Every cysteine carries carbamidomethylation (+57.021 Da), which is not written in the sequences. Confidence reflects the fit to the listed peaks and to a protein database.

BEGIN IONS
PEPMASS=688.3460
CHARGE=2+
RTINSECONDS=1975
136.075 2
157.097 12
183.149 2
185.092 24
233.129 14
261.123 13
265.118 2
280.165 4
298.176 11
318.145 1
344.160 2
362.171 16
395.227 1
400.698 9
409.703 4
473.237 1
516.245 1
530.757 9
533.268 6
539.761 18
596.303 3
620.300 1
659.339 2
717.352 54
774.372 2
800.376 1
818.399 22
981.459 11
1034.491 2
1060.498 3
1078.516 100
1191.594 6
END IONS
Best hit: SPIPYTPSPSSSR - 0.99
Formula: C60H94N16O21
Intensity explained: 98%
From protein: Coiled-coil domain-containing protein 6 (CCDC6, Q16204)
Organism: Homo sapiens
Observed mass: 1374.677 Da
Order taken from the database: S1-P2, P9-R13
Ions assigned: 533.268 [y5], 620.300 [y6], 717.352 [y7], 818.399 [y8], 409.703 [y8 2+], 981.459 [y9], 1078.516 [y10], 539.761 [y10 2+], 1191.594 [y11], 596.303 [y11 2+], 185.092 [b2], 298.176 [b3], 395.227 [b4], 659.339 [b6], 516.245 [y5-NH3], 400.698 [y8-H2O 2+], 1060.498 [y10-H2O], 530.757 [y10-H2O 2+], 280.165 [b3-H2O], 157.097 [a2], 233.129 [internal PY-CO], 261.123 [internal PY], 265.118 [internal YT], 344.160 [internal PYT-H2O], 362.171 [internal PYT], 136.075 [imm Y]

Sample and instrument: Sample species: Homo sapiens. Fragmented by HCD.